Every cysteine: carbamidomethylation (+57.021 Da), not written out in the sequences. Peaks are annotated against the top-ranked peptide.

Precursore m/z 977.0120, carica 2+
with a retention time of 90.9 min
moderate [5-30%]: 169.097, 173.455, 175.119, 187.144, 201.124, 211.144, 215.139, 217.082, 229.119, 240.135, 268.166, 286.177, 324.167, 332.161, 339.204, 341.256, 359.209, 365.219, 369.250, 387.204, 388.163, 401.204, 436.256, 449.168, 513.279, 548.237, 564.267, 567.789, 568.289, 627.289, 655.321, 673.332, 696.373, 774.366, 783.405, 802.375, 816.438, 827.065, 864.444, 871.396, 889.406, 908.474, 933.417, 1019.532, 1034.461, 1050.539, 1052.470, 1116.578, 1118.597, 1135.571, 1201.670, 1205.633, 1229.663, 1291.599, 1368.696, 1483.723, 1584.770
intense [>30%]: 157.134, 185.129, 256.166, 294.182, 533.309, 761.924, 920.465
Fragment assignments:
- 294.182: y2+ +FK
- 365.219: y3+ +A
- 436.256: y4+ +A
- 533.309: y5+ +P
- 696.373: y6+ +Y
- 783.405: y7+ +S
- 920.465: y8+ +H
- 1019.532: y9+ +V
- 1118.597: y10+ +V
- 1205.633: y11+ +S
- 1368.696: y12+ +Y
- 1483.723: y13+ +D
- 1584.770: y14+ +T
- 185.129: b2+ +AI
- 256.166: b3+ +A
- 369.250: b4+ +I
- 157.134: a2+
- 341.256: a4+
- 169.097: int PA
- 187.144: int IT-CO
- 215.139: int IT
- 217.082: int TD
- 240.135: int PAA
- 268.166: int AIT-H2O
- 286.177: int AIT
- 324.167: int VHS
- 332.161: int YPA
- 387.204: int PAAF
- 388.163: int HSY
- 401.204: int AITD
Peptide call: AIAITDYSVVHSYPAAFK (confidence 99%)
Formula: C92H137N21O26; Explained intensity: 70%; Backbone bonds with an ion: 15 of 17; Source protein: DNA polymerase III PolC-type (polC, D5RFY0); Protein's organism: Fusobacterium nucleatum

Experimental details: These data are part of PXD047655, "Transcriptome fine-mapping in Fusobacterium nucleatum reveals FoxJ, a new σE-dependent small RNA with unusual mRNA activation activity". The sample was taken from Fusobacterium nucleatum subsp. nucleatum ATCC 23726. Peptides were produced with trypsin as the protease. The instrument in this experiment was Orbitrap Fusion; ions were fragmented by HCD.